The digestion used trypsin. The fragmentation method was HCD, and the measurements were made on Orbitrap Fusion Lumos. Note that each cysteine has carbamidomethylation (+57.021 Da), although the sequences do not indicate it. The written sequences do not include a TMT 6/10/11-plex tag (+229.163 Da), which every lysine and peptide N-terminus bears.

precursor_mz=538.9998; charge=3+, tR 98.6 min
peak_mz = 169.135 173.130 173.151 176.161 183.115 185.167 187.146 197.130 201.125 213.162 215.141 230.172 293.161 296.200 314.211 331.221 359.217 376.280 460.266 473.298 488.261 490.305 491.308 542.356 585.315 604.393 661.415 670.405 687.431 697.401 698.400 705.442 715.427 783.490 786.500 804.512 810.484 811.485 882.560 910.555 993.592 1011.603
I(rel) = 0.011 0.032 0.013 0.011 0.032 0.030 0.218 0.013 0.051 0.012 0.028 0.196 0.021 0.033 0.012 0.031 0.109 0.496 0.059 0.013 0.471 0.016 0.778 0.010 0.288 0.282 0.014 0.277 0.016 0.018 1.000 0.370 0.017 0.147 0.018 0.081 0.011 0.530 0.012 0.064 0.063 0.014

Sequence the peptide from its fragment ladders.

A neutral mass of 1613.978 Da follows from the precursor at m/z 538.9998 with charge 3+.

y-ion series, C-terminus onward, starting at 19.018 (water plus a proton):
y1 376.280: +357.262 = K(+229.16)
y2 491.308: +115.028 = D
y3 604.393: +113.085 = L/I
y4 705.442: +101.049 = T
y5 804.512: +99.070 = V
Spacing between the final y ion and MH+: 810.47 = a gap, not read here

b ladder (N-terminus first), start = proton (1.007):
b1 359.217: +358.210 = E with the terminal +229.16
b2 488.261: +129.044 = E
b3 585.315: +97.054 = P
b4 698.400: +113.085 = L/I
b5 811.485: +113.085 = L/I
b6 910.555: +99.070 = V
b7 1011.603: +101.048 = T
From the end of the b ladder to the whole peptide (MH+, less water): 585.37 = a gap, not read here

The sequence assigned to this spectrum is EEPLLVTIDK, and its computed mass is 1613.965 Da. The steps do not tell L from I, so the letters chosen there are not shown by the ladders.

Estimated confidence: almost certain
Ions assigned: 173.130 = int(VT-CO), 183.115 = int(VT-H2O), 185.167 = int(LV-CO), 187.146 = int(TI-CO), 197.130 = int(TI-H2O), 201.125 = int(VT), 213.162 = int(LV), 215.141 = int(TI), 230.172 = cleaved tag, 296.200 = int(LVT-H2O), 314.211 = int(LVT), 331.221 = a1, 359.217 = b1, 376.280 = y1, 460.266 = a2, 473.298 = y2-H2O, 488.261 = b2, 491.308 = y2, 585.315 = b3, 604.393 = y3, 670.405 = a4, 687.431 = y4-H2O, 698.400 = b4, 705.442 = y4, 783.490 = a5, 786.500 = y5-H2O, 804.512 = y5, 811.485 = b5, 882.560 = a6, 910.555 = b6, 993.592 = b7-H2O, 1011.603 = b7